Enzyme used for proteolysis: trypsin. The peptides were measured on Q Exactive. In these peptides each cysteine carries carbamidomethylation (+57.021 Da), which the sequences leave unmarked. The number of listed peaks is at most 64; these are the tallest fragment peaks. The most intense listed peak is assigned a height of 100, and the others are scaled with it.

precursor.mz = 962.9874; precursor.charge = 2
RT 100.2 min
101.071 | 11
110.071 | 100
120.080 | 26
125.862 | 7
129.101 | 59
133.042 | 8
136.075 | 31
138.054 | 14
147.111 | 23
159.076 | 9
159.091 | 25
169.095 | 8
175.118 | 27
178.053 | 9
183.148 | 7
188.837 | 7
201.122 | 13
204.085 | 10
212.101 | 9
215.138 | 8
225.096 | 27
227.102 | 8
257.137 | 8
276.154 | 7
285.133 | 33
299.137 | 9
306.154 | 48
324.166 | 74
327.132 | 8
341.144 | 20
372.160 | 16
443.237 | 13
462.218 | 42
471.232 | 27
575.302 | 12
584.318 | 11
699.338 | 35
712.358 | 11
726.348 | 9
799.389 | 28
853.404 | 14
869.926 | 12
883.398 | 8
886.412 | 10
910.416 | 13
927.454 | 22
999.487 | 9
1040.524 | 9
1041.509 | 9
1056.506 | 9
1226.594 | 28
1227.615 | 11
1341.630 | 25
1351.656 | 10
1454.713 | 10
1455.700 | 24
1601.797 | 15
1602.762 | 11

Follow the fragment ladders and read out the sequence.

With a charge of 2+, the precursor at m/z 962.9874 amounts to 1923.960 Da as a neutral molecule.

Start at 19.018 (water plus a proton) and follow the y series from the C-terminus:
y1 147.111: +128.093 = K
y2 276.154: +129.043 = E
y ion 462.218: +186.064 = possibly W, or A + D, or E + G (order not shown)
y ion 575.302: +113.084 = L/I
y ion 712.358: +137.056 = H
y ion 799.389: +87.031 = S
y ion 927.454: +128.065 = Q
y ion 1040.524: +113.070 = L/I
y ion 1226.594: +186.070 = W
y ion 1341.630: +115.036 = D
y ion 1454.713: +113.083 = L/I
y ion 1601.797: +147.084 = F
From the last y ion to the whole peptide (MH+): 323.17 = a stretch that the mass alone does not identify

Starting from a proton (1.007), the b series reads from the N-terminus:
b ion 324.166: +323.159 = a stretch that the mass alone does not identify
b ion 471.232: +147.066 = F
b ion 584.318: +113.086 = L/I
b ion 699.338: +115.020 = D

Combined: (323.159 Da)FLDWLQSHL(186.064 Da)EK. These steps give only the mass of each gap. Leu and Ile weigh the same, so both are written L.

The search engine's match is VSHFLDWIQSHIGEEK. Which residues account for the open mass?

323.159 Da is VSH, whose residues add up to 323.159.
186.064 Da is GE, whose residues add up to 186.064.
Its calculated mass is 1923.948 Da, and the precursor gives 1923.960.

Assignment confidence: fairly high, 90%
Identified fragments: Imm-Q (101.07); Imm-H (110.07); Imm-F (120.08); y(1)-H2O (129.10); y(1) (147.11); Imm-W (159.09); b(2)-H2O (169.10); int. SH (225.10); int. HF-CO (257.14); y(2) (276.15); int. HF (285.13); b(3)-H2O (306.15); b(3) (324.17); a(4) (443.24); y(4) (462.22); b(4) (471.23); y(5) (575.30); b(5) (584.32); b(6) (699.34); y(6) (712.36); y(7) (799.39); y(14) 2+ (869.93); y(8)-NH3 (910.42); y(8) (927.45); y(9) (1040.52); y(10) (1226.59); y(11) (1341.63); y(12) (1454.71); y(13) (1601.80)